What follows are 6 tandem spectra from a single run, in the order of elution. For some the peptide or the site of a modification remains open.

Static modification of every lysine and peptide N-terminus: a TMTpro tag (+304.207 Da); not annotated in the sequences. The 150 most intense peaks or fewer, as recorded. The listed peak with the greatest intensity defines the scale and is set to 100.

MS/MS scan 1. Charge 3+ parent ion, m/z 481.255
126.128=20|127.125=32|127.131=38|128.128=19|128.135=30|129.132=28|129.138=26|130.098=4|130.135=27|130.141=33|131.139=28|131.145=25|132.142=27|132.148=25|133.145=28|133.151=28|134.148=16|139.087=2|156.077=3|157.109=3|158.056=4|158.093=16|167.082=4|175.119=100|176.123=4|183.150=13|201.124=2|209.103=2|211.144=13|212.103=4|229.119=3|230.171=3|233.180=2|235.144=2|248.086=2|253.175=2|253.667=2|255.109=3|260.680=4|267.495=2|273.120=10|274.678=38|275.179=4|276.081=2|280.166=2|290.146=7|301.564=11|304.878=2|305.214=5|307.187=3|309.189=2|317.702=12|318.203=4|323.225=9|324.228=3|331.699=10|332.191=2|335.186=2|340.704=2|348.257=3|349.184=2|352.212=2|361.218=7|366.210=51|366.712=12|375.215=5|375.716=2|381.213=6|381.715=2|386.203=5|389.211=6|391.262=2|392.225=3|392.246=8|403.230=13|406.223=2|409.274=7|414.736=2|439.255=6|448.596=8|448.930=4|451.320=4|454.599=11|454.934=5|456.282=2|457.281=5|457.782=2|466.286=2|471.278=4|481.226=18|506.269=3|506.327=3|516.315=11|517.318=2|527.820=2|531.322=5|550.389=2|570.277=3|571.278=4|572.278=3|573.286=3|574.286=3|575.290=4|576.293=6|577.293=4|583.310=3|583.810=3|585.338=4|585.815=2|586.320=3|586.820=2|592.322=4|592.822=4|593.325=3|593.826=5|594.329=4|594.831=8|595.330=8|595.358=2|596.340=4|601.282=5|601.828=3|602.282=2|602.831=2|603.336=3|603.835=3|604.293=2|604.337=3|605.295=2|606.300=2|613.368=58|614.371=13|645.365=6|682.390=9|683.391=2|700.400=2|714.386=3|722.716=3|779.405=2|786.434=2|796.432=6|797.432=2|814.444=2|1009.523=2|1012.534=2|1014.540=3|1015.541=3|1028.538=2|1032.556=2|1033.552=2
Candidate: SRNS[Phospho]PLLDR (prob. 0.99)
Modifications: phosphorylation on S4 | Calculated monoisotopic mass: 1440.7411 Da | Matched intensity: 73% | Neutral mass: 1440.743 Da | Residues the ladder does not order: none
Peak identities: 175.119 (y1+) | 290.146 (y2+) | 403.230 (y3+) | 516.315 (y4+) | 613.368 (y5+) | 307.187 (y5++) | 392.246 (b1+) | 274.678 (b2++) | 331.699 (b3++) | 157.109 (y1-H2O+) | 158.093 (y1-NH3+) | 273.120 (y2-NH3+) | 386.203 (y3-NH3+) | 595.358 (y5-H2O+) | 682.390 (y6-H3PO4+) | 796.432 (y7-H3PO4+) | 531.322 (b2-NH3+) | 645.365 (b3-NH3+) | 366.210 (b4-H3PO4++) | 414.736 (b5-H3PO4++) | 471.278 (b6-H3PO4++) | 527.820 (b7-H3PO4++) | 585.338 (b8-H3PO4++) | 448.596 (precursor-H3PO4+++) | 183.150 (internal PL-CO) | 201.124 (internal LD-CO) | 211.144 (internal PL) | 229.119 (internal LD) | 324.228 (internal PLL) | 439.255 (internal PLLD) | 305.214 (intact tag) | 126.128 (reporter ion) | 127.125 (reporter ion) | 127.131 (reporter ion) | 128.128 (reporter ion) | 128.135 (reporter ion) | 129.132 (reporter ion) | 129.138 (reporter ion) | 130.135 (reporter ion) | 130.141 (reporter ion) | 131.139 (reporter ion) | 131.145 (reporter ion) | 132.142 (reporter ion) | 132.148 (reporter ion) | 133.145 (reporter ion) | 133.151 (reporter ion) | 134.148 (reporter ion) | 176.123 (y1+ M+1) | 275.179 (b2++ M+1) | 366.712 (b4-H3PO4++ M+1) | 448.930 (precursor-H3PO4+++ M+1) | 517.318 (y4+ M+1) | 614.371 (y5+ M+1) | 683.391 (y6-H3PO4+ M+1) | 797.432 (y7-H3PO4+ M+1)

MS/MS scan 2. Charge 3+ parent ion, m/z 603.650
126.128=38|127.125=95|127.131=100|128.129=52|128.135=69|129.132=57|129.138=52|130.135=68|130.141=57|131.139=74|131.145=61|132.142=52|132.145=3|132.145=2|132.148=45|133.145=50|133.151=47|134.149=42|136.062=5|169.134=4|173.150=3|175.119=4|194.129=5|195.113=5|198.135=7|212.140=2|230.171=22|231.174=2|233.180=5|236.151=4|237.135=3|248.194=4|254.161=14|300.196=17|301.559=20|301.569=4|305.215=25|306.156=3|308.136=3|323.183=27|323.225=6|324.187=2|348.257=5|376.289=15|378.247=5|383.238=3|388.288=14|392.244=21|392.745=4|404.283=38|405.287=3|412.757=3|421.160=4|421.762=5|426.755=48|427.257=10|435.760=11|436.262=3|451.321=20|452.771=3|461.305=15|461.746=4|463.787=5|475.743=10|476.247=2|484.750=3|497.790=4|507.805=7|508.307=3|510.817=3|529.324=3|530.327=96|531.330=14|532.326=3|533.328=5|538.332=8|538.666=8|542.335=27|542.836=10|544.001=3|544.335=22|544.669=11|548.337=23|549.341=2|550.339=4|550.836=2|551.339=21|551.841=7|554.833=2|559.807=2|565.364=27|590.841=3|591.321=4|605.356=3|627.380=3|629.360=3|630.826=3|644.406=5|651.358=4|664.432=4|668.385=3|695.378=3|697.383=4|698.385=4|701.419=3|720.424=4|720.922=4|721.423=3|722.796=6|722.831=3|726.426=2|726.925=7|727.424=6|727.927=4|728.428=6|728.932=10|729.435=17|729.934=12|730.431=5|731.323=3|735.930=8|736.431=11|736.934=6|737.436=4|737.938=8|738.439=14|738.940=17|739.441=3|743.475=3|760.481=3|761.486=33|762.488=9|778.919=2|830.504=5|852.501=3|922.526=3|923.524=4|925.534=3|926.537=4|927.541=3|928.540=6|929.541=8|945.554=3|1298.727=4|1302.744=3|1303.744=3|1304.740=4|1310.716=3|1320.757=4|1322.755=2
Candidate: VGS[Phospho]PRS[Phospho]PVNK (prob. 0.99)
Modifications: phosphorylation on S3 and phosphorylation on S6 | Calculated monoisotopic mass: 1807.9244 Da | Matched intensity: 67% | Neutral mass: 1807.928 Da | Residues the ladder does not order: P4-S6
Peak identities: 451.321 (y1+) | 565.364 (y2+) | 664.432 (y3+) | 761.486 (y4+) | 591.321 (y7++) | 404.283 (b1+) | 461.305 (b2+) | 548.337 (y2-NH3+) | 743.475 (y4-H2O+) | 830.504 (y5-H3PO4+) | 542.335 (y7-H3PO4++) | 530.327 (b3-H3PO4+) | 627.380 (b4-H3PO4+) | 392.244 (b5-H3PO4++) | 475.743 (b6-H3PO4++) | 630.826 (b9-H3PO4++) | 376.289 (a1+) | 421.160 (internal S[Phospho]PR) | 731.323 (internal PRS[Phospho]PVN) | 305.215 (intact tag) | 126.128 (reporter ion) | 127.125 (reporter ion) | 127.131 (reporter ion) | 128.129 (reporter ion) | 128.135 (reporter ion) | 129.132 (reporter ion) | 129.138 (reporter ion) | 130.135 (reporter ion) | 130.141 (reporter ion) | 131.139 (reporter ion) | 131.145 (reporter ion) | 132.142 (reporter ion) | 132.145 (reporter ion) | 132.145 (reporter ion) | 132.148 (reporter ion) | 133.145 (reporter ion) | 133.151 (reporter ion) | 134.149 (reporter ion) | 392.745 (b5-H3PO4++ M+1) | 405.287 (b1+ M+1) | 476.247 (b6-H3PO4++ M+1) | 531.330 (b3-H3PO4+ M+1) | 542.836 (y7-H3PO4++ M+1) | 549.341 (y2-NH3+ M+1) | 762.488 (y4+ M+1)

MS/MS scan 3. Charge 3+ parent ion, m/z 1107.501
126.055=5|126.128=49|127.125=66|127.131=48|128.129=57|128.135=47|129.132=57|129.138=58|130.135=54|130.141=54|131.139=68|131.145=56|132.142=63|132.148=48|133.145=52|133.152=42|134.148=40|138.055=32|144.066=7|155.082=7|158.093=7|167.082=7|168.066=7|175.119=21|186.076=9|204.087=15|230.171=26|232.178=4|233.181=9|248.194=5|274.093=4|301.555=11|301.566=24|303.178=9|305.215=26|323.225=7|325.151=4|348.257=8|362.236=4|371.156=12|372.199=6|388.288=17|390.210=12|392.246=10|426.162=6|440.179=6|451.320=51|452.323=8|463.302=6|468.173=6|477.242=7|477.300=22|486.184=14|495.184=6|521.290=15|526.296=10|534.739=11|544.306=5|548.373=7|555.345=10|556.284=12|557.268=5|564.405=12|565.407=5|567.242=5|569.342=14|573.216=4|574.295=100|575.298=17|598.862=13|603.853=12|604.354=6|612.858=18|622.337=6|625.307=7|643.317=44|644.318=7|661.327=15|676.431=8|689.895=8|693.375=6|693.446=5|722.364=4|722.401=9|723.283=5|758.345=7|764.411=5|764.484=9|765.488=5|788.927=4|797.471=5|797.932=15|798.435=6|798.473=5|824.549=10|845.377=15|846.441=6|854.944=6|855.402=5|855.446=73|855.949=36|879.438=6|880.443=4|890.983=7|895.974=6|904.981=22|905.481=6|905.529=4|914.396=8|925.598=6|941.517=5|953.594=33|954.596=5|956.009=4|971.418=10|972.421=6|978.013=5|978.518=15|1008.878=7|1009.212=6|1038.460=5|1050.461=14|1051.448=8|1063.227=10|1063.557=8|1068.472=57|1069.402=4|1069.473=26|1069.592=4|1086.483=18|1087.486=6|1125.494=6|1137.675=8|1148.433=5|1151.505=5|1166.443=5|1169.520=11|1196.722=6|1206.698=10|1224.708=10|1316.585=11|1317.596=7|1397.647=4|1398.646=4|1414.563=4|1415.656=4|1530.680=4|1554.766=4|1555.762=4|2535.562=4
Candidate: SKEPSSPGTDDVFT[Phospho]PGSSDS[Phospho]PSSQR (prob. 0.70); SKEPSSPGTDDVFTPGS[Phospho]SDS[Phospho]PSSQR (prob. 0.20); SKEPSSPGTDDVFT[Phospho]PGSS[Phospho]DSPSSQR (prob. 0.05)
Localization is not certain.
Neutral mass: 3319.481 Da
Peak identities (top candidate): 175.119 (y1+) | 303.178 (y2+) | 390.210 (y3+) | 477.242 (y4+) | 574.295 (y5+) | 392.246 (b1+) | 824.549 (b2+) | 953.594 (b3+) | 477.300 (b3++) | 1137.675 (b5+) | 569.342 (b5++) | 1224.708 (b6+) | 612.858 (b6++) | 689.895 (b8++) | 797.932 (b10++) | 855.446 (b11++) | 904.981 (b12++) | 978.518 (b13++) | 158.093 (y1-NH3+) | 372.199 (y3-H2O+) | 556.284 (y5-H2O+) | 557.268 (y5-NH3+) | 643.317 (y6-H3PO4+) | 723.283 (y6-H2O+) | 758.345 (y7-H3PO4+) | 845.377 (y8-H3PO4+) | 1069.402 (y10-H2O+) | 1086.483 (y11-H3PO4+) | 1166.443 (y11-H2O+) | 1414.563 (y13-H3PO4+) | 1206.698 (b6-H2O+) | 603.853 (b6-H2O++) | 788.927 (b10-H2O++) | 846.441 (b11-H2O++) | 895.974 (b12-H2O++) | 925.598 (a3+) | 1196.722 (a6+) | 155.082 (internal PG) | 371.156 (internal PGTD) | 486.184 (internal PGTDD) | 305.215 (intact tag) | 126.128 (reporter ion) | 127.125 (reporter ion) | 127.131 (reporter ion) | 128.129 (reporter ion) | 128.135 (reporter ion) | 129.132 (reporter ion) | 129.138 (reporter ion) | 130.135 (reporter ion) | 130.141 (reporter ion) | 131.139 (reporter ion) | 131.145 (reporter ion) | 132.142 (reporter ion) | 132.148 (reporter ion) | 133.145 (reporter ion) | 133.152 (reporter ion) | 134.148 (reporter ion) | 575.298 (y5+ M+1) | 604.354 (b6-H2O++ M+1) | 644.318 (y6-H3PO4+ M+1) | 798.435 (b10++ M+1) | 855.949 (b11++ M+1) | 905.481 (b12++ M+1) | 954.596 (b3+ M+1) | 1087.486 (y11-H3PO4+ M+1)

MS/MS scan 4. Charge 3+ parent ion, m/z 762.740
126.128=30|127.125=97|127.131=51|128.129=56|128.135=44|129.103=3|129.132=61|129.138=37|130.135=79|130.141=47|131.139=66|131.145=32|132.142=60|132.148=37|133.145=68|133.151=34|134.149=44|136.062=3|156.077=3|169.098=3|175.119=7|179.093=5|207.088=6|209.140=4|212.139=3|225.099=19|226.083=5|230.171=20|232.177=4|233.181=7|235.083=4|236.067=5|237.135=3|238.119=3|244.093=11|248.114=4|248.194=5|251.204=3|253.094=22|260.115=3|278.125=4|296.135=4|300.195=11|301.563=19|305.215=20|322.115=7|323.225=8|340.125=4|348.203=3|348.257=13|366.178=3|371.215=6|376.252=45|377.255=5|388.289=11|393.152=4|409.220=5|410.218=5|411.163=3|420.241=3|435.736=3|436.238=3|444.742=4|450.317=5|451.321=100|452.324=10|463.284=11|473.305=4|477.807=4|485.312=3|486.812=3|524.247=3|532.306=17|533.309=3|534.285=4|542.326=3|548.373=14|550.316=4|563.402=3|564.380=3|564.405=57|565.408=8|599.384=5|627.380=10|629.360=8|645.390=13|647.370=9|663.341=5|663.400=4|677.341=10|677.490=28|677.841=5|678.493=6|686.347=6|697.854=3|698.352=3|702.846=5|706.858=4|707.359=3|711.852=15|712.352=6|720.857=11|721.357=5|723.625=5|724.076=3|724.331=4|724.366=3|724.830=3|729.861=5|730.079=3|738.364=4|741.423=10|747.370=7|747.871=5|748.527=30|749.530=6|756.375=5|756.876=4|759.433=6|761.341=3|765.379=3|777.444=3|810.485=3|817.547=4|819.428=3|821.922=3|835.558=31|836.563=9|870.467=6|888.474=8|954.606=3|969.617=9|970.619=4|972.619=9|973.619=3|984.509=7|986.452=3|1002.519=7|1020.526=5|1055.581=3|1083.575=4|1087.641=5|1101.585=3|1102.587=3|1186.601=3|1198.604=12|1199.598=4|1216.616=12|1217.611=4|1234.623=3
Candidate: ASS[Phospho]LNENVDHSALLK (prob. 0.98)
Modifications: phosphorylation on S3 | Calculated monoisotopic mass: 2285.1914 Da | Matched intensity: 77% | Neutral mass: 2285.198 Da | Residues the ladder does not order: S3-E6, N7-V8
Peak identities: 451.321 (y1+) | 564.405 (y2+) | 677.490 (y3+) | 748.527 (y4+) | 835.558 (y5+) | 972.619 (y6+) | 486.812 (y6++) | 1087.641 (y7+) | 376.252 (b1+) | 463.284 (b2+) | 986.452 (b6+) | 817.547 (y5-H2O+) | 954.606 (y6-H2O+) | 477.807 (y6-H2O++) | 532.306 (b3-H3PO4+) | 645.390 (b4-H3PO4+) | 759.433 (b5-H3PO4+) | 888.474 (b6-H3PO4+) | 1002.519 (b7-H3PO4+) | 1101.585 (b8-H3PO4+) | 1216.616 (b9-H3PO4+) | 677.341 (b10-H3PO4++) | 720.857 (b11-H3PO4++) | 756.375 (b12-H3PO4++) | 348.257 (a1+) | 730.079 (precursor-H3PO4+++) | 207.088 (internal HS-H2O) | 225.099 (internal HS) | 226.083 (internal NE-H2O) | 244.093 (internal NE) | 253.094 (internal DH) | 278.125 (internal HSA-H2O) | 296.135 (internal HSA) | 322.115 (internal DHS-H2O) | 340.125 (internal DHS) | 409.220 (internal HSAL) | 411.163 (internal DHSA) | 305.215 (intact tag) | 126.128 (reporter ion) | 127.125 (reporter ion) | 127.131 (reporter ion) | 128.129 (reporter ion) | 128.135 (reporter ion) | 129.132 (reporter ion) | 129.138 (reporter ion) | 130.135 (reporter ion) | 130.141 (reporter ion) | 131.139 (reporter ion) | 131.145 (reporter ion) | 132.142 (reporter ion) | 132.148 (reporter ion) | 133.145 (reporter ion) | 133.151 (reporter ion) | 134.149 (reporter ion) | 377.255 (b1+ M+1) | 452.324 (y1+ M+1) | 533.309 (b3-H3PO4+ M+1) | 565.408 (y2+ M+1) | 677.841 (b10-H3PO4++ M+1) | 678.493 (y3+ M+1) | 721.357 (b11-H3PO4++ M+1) | 749.530 (y4+ M+1) | 756.876 (b12-H3PO4++ M+1) | 836.563 (y5+ M+1) | 973.619 (y6+ M+1) | 1102.587 (b8-H3PO4+ M+1) | 1217.611 (b9-H3PO4+ M+1)

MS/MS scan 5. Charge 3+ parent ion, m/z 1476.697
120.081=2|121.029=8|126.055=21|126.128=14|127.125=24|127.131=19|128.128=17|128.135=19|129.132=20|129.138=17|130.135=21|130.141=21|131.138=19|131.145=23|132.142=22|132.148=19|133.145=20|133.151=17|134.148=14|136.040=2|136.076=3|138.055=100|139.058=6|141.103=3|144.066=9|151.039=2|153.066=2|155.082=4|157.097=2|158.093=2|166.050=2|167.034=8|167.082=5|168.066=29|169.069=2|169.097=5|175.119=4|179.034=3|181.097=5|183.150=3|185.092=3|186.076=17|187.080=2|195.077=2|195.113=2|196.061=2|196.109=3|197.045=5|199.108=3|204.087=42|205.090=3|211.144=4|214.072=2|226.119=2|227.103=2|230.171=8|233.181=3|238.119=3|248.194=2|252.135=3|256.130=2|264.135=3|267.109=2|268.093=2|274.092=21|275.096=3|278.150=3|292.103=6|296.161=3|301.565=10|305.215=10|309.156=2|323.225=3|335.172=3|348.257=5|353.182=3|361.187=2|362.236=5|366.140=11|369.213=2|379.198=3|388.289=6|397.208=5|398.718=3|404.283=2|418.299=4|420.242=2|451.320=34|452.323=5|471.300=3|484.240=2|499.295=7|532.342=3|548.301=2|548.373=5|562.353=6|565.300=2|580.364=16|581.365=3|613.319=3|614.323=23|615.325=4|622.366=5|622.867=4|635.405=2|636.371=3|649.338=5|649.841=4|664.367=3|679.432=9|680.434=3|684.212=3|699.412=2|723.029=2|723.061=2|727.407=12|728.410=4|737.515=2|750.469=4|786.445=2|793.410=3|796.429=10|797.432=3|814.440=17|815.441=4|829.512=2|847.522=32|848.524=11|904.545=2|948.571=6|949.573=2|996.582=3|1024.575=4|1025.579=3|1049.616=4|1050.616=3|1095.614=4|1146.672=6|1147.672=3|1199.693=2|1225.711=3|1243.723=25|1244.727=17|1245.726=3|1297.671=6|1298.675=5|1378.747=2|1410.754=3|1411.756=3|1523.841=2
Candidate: GHDLSPLASDILTNTS[Phospho]GS[Phospho]M[Oxidation]DEGDDYLPPTTPAVEK (prob. 0.10); GHDLSPLASDILT[Phospho]NTS[Phospho]GSM[Oxidation]DEGDDYLPPTTPAVEK (prob. 0.10); GHDLSPLASDILT[Phospho]NTSGS[Phospho]M[Oxidation]DEGDDYLPPTTPAVEK (prob. 0.10); GHDLSPLASDILTNTSGS[Phospho]M[Oxidation]DEGDDY[Phospho]LPPTTPAVEK (prob. 0.10); another sequence or form (prob. 0.60)
Localization is not certain.
Neutral mass: 4427.069 Da
Peak identities (top candidate): 451.320 (y1+) | 580.364 (y2+) | 679.432 (y3+) | 750.469 (y4+) | 847.522 (y5+) | 948.571 (y6+) | 1049.616 (y7+) | 1146.672 (y8+) | 1243.723 (y9+) | 622.366 (y9++) | 362.236 (b1+) | 499.295 (b2+) | 614.323 (b3+) | 727.407 (b4+) | 814.440 (b5+) | 1024.575 (b7+) | 1095.614 (b8+) | 1297.671 (b10+) | 649.338 (b10++) | 1410.754 (b11+) | 1523.841 (b12+) | 562.353 (y2-H2O+) | 829.512 (y5-H2O+) | 1225.711 (y9-H2O+) | 796.429 (b5-H2O+) | 398.718 (b5-H2O++) | 471.300 (a2+) | 699.412 (a4+) | 786.445 (a5+) | 996.582 (a7+) | 278.150 (internal PPT-H2O) | 296.161 (internal PPT) | 369.213 (internal SPLA) | 397.208 (internal PPTT) | 484.240 (internal PLASD) | 565.300 (internal PPTTPA) | 136.076 (immonium Y) | 305.215 (intact tag) | 126.128 (reporter ion) | 127.125 (reporter ion) | 127.131 (reporter ion) | 128.128 (reporter ion) | 128.135 (reporter ion) | 129.132 (reporter ion) | 129.138 (reporter ion) | 130.135 (reporter ion) | 130.141 (reporter ion) | 131.138 (reporter ion) | 131.145 (reporter ion) | 132.142 (reporter ion) | 132.148 (reporter ion) | 133.145 (reporter ion) | 133.151 (reporter ion) | 134.148 (reporter ion) | 452.323 (y1+ M+1) | 581.365 (y2+ M+1) | 615.325 (b3+ M+1) | 622.867 (y9++ M+1) | 649.841 (b10++ M+1) | 680.434 (y3+ M+1) | 728.410 (b4+ M+1) | 797.432 (b5-H2O+ M+1) | 815.441 (b5+ M+1) | 848.524 (y5+ M+1) | 949.573 (y6+ M+1) | 1025.579 (b7+ M+1) | 1050.616 (y7+ M+1) | 1147.672 (y8+ M+1) | 1244.727 (y9+ M+1) | 1245.726 (y9+ M+2) | 1298.675 (b10+ M+1) | 1411.756 (b11+ M+1)

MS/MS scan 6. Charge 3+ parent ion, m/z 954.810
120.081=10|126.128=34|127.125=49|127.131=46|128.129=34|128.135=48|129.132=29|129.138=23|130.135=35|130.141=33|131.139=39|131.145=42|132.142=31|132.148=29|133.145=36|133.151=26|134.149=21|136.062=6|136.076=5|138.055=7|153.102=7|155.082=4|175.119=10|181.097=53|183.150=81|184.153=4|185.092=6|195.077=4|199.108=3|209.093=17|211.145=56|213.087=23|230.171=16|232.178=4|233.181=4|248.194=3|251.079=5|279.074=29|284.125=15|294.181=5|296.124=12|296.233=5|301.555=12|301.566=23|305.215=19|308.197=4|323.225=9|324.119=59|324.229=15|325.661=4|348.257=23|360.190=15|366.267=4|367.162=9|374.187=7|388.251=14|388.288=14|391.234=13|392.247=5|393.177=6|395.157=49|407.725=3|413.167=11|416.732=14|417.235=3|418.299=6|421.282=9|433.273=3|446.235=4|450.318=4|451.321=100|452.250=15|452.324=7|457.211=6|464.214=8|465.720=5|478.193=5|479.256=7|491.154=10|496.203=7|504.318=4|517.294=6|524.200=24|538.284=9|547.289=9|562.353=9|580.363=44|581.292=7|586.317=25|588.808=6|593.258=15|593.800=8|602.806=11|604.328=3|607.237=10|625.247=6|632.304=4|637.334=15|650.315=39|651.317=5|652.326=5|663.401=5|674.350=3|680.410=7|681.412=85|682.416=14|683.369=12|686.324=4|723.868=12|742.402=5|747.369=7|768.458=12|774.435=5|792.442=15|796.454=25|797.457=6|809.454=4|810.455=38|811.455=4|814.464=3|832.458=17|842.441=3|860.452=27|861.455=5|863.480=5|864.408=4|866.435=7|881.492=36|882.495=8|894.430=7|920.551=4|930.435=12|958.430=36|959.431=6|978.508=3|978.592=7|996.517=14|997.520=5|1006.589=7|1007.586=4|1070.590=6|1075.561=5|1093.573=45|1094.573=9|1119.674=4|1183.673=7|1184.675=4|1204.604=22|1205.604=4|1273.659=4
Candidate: M[Oxidation]ES[Phospho]PIPILPLPT[Phospho]PDAETEK (prob. 0.99)
Modifications: oxidation on M1, phosphorylation on S3 and phosphorylation on T12 | Calculated monoisotopic mass: 2861.4072 Da | Matched intensity: 57% | Neutral mass: 2861.408 Da | Residues the ladder does not order: S3-I5, P6-L10, P11-T12
Peak identities: 451.321 (y1+) | 580.363 (y2+) | 681.412 (y3+) | 810.455 (y4+) | 881.492 (y5+) | 996.517 (y6+) | 1093.573 (y7+) | 547.289 (y7++) | 686.324 (y9++) | 452.250 (b1+) | 581.292 (b2+) | 958.430 (b5+) | 562.353 (y2-H2O+) | 663.401 (y3-H2O+) | 792.442 (y4-H2O+) | 863.480 (y5-H2O+) | 978.508 (y6-H2O+) | 1075.561 (y7-H2O+) | 538.284 (y7-H2O++) | 588.808 (y8-H3PO4++) | 1273.659 (y9-H3PO4+) | 637.334 (y9-H3PO4++) | 742.402 (y11-H3PO4++) | 517.294 (b2-CH4SO+) | 650.315 (b3-H3PO4+) | 747.369 (b4-H3PO4+) | 860.452 (b5-H3PO4+) | 894.430 (b5-CH4SO+) | 1070.590 (b7-H3PO4+) | 1183.673 (b8-H3PO4+) | 930.435 (a5+) | 284.125 (internal PDA) | 308.197 (internal PIP) | 324.229 (internal IPI) | 413.167 (internal PDAE) | 421.282 (internal PIPI) | 491.154 (internal PT[Phospho]PD) | 305.215 (intact tag) | 126.128 (reporter ion) | 127.125 (reporter ion) | 127.131 (reporter ion) | 128.129 (reporter ion) | 128.135 (reporter ion) | 129.132 (reporter ion) | 129.138 (reporter ion) | 130.135 (reporter ion) | 130.141 (reporter ion) | 131.139 (reporter ion) | 131.145 (reporter ion) | 132.142 (reporter ion) | 132.148 (reporter ion) | 133.145 (reporter ion) | 133.151 (reporter ion) | 134.149 (reporter ion) | 452.324 (y1+ M+1) | 651.317 (b3-H3PO4+ M+1) | 652.326 (b3-H3PO4+ M+2) | 682.416 (y3+ M+1) | 811.455 (y4+ M+1) | 861.455 (b5-H3PO4+ M+1) | 882.495 (y5+ M+1) | 959.431 (b5+ M+1) | 997.520 (y6+ M+1) | 1094.573 (y7+ M+1) | 1184.675 (b8-H3PO4+ M+1)

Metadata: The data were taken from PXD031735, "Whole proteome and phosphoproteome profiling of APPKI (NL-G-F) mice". organism=Mus musculus. Sample details: material: brain. Digestion: trypsin. Fragment spectra were generated by HCD and measured on Q Exactive HF.